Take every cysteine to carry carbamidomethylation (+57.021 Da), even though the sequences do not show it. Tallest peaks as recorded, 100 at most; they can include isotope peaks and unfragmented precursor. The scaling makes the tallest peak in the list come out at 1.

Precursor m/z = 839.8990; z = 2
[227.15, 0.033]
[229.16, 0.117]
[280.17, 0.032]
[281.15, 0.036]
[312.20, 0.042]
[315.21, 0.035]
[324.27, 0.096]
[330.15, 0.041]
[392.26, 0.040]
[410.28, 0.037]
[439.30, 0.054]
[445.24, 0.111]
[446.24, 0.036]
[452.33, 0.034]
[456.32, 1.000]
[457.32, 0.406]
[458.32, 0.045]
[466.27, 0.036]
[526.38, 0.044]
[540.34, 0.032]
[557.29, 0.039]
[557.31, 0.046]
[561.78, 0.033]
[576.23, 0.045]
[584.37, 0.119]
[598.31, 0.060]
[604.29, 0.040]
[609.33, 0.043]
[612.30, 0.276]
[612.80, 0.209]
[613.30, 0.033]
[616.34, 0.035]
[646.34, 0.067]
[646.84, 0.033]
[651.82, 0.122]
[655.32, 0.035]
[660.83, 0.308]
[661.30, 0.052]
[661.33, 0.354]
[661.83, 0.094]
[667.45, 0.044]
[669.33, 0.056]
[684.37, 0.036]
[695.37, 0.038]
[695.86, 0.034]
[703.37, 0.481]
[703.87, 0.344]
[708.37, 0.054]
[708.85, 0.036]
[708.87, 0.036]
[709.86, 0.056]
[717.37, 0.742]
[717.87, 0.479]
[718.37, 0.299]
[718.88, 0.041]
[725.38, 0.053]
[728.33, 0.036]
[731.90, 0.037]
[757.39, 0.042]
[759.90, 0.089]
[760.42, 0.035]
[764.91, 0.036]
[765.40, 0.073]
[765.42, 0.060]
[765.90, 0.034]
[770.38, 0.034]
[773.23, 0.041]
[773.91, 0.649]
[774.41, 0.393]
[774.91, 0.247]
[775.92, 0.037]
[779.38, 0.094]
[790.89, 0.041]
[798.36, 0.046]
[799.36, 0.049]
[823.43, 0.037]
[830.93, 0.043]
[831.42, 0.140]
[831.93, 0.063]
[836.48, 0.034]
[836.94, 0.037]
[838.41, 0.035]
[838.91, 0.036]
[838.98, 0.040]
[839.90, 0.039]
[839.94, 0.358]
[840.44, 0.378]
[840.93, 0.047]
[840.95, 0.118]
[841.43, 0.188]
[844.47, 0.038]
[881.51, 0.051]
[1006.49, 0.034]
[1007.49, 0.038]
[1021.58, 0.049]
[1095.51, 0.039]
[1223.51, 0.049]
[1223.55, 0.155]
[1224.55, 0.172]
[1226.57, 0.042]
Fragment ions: y4 (456.32) | y5 +Q (584.37) | y6 +A (655.32) | y8 +PE (881.51) | b3 +TDI (330.15) | b4 +D (445.24) | b6 +SE (661.33) | b7 +H (798.36) | b10 +PEA (1095.51) | b11 +Q (1223.55) | b11++ (612.30) | b12++ +P (660.83) | b13++ +L (717.37) | b14++ +L (773.91) | y2-NH3 (229.16) | y4-NH3 (439.30) | b3-H2O (312.20) | b9-H2O (1006.49) | b12-H2O++ (651.82) | a7 (770.38) | b4 isotope (446.24) | y4 isotope (457.32)
Putative peptide: TDIDSEHPEAQPLLN - 99%
Chemical formula: C71H111N19O28
Explained intensity: 41%
Backbone bonds with an ion: 10 of 14
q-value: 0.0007
Source protein: Uncharacterized vacuolar membrane protein YNL115C (YNL115C, P53925)
Observed mass: 1677.783 Da
Residues the ladder does not order: T1-I3, S5-E6, P8-E9

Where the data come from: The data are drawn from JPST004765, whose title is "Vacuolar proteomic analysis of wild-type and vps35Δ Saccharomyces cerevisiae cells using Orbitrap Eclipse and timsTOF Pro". Sample source (organism): Saccharomyces cerevisiae. Peptides were produced with trypsin as the protease. Fragment m/z values are accurate only to about 0.5.